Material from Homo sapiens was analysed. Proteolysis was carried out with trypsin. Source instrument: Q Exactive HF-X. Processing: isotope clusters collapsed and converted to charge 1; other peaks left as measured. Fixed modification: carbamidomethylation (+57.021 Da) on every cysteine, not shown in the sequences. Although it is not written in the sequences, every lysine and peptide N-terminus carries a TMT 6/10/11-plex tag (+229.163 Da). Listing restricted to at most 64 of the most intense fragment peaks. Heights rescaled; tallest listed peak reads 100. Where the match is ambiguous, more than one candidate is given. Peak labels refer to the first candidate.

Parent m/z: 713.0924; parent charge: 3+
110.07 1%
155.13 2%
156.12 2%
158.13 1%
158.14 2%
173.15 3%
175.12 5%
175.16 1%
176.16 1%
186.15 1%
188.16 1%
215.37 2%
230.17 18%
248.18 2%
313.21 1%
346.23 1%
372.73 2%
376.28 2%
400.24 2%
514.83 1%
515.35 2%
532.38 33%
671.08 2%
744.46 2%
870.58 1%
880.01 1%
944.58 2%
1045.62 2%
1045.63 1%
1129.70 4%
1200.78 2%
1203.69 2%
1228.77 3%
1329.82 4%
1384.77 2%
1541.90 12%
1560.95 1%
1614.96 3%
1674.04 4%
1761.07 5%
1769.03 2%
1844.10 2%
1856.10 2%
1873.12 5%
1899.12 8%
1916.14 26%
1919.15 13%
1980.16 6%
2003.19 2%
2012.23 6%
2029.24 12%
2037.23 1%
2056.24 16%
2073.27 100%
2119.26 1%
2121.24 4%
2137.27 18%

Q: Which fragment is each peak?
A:
- y_1, 175.12
- y_2, 532.38
- y_4, 744.46
- y_4++, 372.73
- y_6, 944.58
- y_7, 1045.62
- y_9, 1203.69
- y_10, 1560.95
- y_11, 1674.04
- y_12, 1761.07
- y_2-NH3, 515.35
- b_2-CH4SO, 400.24
- b_4-CH4SO, 870.58
- b_7-CH4SO, 1129.70
- b_8-CH4SO, 1228.77
- b_9-CH4SO, 1329.82
- b_11-CH4SO, 1541.90
- precursor, 2137.27
- intact tag, 230.17

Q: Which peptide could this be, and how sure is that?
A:
  M[Oxidation]SLKGTTVTPDKR (confidence 99%)

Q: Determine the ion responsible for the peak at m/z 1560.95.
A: m/z 1560.95 is y_10: the last 10 residues (KGTTVTPDKR), charge 1+.

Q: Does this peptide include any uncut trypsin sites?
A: The peptide has 2, after K4 and K12.

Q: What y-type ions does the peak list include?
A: y1, y2, y4, y6, y7, y9, y10, y11 and y12.